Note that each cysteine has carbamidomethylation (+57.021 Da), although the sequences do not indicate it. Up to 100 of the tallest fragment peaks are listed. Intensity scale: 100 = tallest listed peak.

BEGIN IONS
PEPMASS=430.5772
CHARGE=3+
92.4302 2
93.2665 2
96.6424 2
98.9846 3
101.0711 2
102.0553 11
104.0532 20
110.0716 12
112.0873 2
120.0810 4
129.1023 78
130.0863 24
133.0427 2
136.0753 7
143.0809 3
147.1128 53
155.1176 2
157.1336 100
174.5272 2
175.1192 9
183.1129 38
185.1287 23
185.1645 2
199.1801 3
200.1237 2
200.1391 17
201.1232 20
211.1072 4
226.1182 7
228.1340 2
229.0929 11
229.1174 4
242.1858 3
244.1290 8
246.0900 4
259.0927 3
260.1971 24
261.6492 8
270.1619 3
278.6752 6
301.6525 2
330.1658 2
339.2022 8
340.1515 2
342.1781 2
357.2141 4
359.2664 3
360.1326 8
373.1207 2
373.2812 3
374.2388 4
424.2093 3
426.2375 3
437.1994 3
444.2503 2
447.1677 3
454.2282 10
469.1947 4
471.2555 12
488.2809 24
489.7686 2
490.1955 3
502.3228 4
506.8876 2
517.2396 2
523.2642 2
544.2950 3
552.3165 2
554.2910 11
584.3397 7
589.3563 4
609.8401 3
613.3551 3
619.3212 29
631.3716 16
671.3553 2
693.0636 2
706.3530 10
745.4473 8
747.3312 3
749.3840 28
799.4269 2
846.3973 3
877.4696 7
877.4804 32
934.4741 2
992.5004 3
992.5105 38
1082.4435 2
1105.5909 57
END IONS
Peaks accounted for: y1 = 147.1128, y2 = 260.1971, y3 = 359.2664, y5 = 589.3563, y6 = 749.3840, y7 = 877.4804, y8 = 992.5105, y9 = 1105.5909, y10²⁺ = 609.8401, b2 = 185.1287, y1-H2O = 129.1023, y1-NH3 = 130.0863, y2-H2O = 242.1858, y9-H2O²⁺ = 544.2950, b6-H2O²⁺ = 342.1781, a2 = 157.1336, internal-LD-CO = 201.1232, internal-LD = 229.1174, internal-DK = 244.1290, internal-TEV = 330.1658, internal-LDK = 357.2141, internal-CTEV = 490.1955, imm(E) = 102.0553, imm(C(cam)) = 133.0427
Ranked matches:
1. AILDKCTEVLK (prob. 99%)
Calculated monoisotopic mass: 1288.7061 Da
Share of listed intensity explained: 57%
Bond coverage: 9 of 10
Protein: Uncharacterized protein (NEMVEDRAFT_v1g189485, A7SG65)
Position in protein: 571-581
Measured neutral mass: 1288.710 Da
Order taken from the database: T7-E8

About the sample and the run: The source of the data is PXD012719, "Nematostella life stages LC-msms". Taxonomy: Nematostella vectensis. The peptides result from digestion with trypsin. The instrument used was Q Exactive. Charge deconvolution was applied to those fragments whose charge was readable.